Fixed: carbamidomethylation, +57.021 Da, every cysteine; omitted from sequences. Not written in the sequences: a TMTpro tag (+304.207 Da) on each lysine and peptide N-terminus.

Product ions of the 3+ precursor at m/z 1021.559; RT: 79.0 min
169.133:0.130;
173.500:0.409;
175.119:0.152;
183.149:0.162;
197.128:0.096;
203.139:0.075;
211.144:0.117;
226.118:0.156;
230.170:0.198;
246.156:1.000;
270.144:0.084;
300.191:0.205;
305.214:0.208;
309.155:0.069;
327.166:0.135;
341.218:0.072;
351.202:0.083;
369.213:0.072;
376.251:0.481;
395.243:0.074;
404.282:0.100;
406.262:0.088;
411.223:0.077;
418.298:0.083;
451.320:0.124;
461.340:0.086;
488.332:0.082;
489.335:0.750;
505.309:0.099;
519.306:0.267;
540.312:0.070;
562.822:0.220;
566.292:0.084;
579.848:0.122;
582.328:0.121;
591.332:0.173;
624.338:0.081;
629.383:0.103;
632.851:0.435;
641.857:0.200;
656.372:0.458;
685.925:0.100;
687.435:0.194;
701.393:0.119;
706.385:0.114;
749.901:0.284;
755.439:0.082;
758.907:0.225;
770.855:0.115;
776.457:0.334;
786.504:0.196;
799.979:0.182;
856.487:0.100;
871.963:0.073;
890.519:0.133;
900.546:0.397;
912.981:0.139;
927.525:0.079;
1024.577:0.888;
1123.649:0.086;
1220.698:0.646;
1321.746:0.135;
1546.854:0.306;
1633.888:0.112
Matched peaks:
y1 +R 175.12
y2 +A 246.16
y6 656.37
y7 +V 755.44
y8 +T 856.49
y9 +A 927.53
y10 +P 1024.58
y11 +V 1123.65
y12 +P 1220.70
y13 +T 1321.75
y15 +PQ 1546.85
y16 +S 1633.89
b1 +A 376.25
b2 +I 489.34
b4 +PT 687.44
b5 +V 786.50
b6 +N 900.55
b7²⁺ +H 519.31
b8²⁺ +S 562.82
b9²⁺ +G 591.33
b10²⁺ +T 641.86
b12²⁺ +FS 758.91
b9-H2O²⁺ 582.33
b10-H2O²⁺ 632.85
b11-H2O²⁺ 706.39
b12-H2O²⁺ 749.90
b15-H2O²⁺ 912.98
a2 461.34
PV-CO internal 169.13
IP-CO internal 183.15
PV internal 197.13
IP internal 211.14
PQ internal 226.12
PAT internal 270.14
PQT-H2O internal 309.16
PQT internal 327.17
VPAT internal 369.21
PVVD internal 411.22
tag ion 305.21
Ranked matches: {"AIPTVNHSGTFSPQTPVPATVPVVDAR": "confident, 99%"}
Molecular formula: C131[13C]7H221N35[15N]2O41; Theoretical neutral mass: 3061.6521 Da; Intensity explained: 75%; Bond coverage: 21 of 26; Protein match: Serine/threonine-protein kinase N2 (Pkn2, O08874); Species: Rattus norvegicus; Neutral mass: 3061.655 Da; Residues the ladder does not order: P3-T4, P13-Q14, P22-D25

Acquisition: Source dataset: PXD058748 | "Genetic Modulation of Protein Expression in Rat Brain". Sample origin: Rattus norvegicus. Peptides were generated by digestion with trypsin. Measured on Orbitrap Fusion (HCD).